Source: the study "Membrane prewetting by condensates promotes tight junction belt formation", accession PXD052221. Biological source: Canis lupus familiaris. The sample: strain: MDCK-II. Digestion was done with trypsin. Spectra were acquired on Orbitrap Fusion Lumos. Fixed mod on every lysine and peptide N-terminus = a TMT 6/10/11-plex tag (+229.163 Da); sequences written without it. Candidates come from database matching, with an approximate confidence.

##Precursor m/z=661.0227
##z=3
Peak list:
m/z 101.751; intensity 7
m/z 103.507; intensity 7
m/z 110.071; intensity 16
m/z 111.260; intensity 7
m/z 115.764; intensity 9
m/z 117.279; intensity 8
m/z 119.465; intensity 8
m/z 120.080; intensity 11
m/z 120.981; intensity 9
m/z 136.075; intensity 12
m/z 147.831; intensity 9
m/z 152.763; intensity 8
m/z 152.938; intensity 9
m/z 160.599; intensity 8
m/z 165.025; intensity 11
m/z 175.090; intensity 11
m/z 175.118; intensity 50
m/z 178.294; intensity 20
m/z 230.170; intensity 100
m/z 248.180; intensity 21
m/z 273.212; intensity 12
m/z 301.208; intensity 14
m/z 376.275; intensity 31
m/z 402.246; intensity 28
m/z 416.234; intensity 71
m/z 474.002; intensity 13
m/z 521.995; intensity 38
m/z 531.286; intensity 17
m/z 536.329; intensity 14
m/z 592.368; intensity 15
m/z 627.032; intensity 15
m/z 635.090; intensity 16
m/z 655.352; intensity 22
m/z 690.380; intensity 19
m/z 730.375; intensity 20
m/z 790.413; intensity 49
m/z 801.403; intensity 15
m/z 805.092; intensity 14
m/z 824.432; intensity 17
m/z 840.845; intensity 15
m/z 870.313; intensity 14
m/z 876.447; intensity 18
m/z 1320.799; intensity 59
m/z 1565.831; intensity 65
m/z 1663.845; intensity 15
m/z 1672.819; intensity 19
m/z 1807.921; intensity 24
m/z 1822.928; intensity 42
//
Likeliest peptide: ADWQAYKEEINR
Certainty: 0.99
Modified residues: only the fixed ones; Monoisotopic mass: 1980.0471 Da; Precursor mass error: -0.4 ppm; Intensity explained: 50%; Backbone bonds with an ion: 8 of 11; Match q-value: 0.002; Precursor neutral mass: 1980.046 Da; Order not fixed by the main ion series: Y6-E8, I10-N11
Annotation: 175.12 y1 +R, 402.25 y3 +IN, 531.29 y4 +E, 690.38 y9^2, 1565.83 y10 +W, 301.21 b1 +A, 416.23 b2 +D, 730.38 b4 +WQ, 801.40 b5 +A, 790.41 b9^2, 1663.85 y11-17, 273.21 a1, 655.35 precursor-17^3, 592.37 internal AYK, 136.08 imm Y, 230.17 tag ion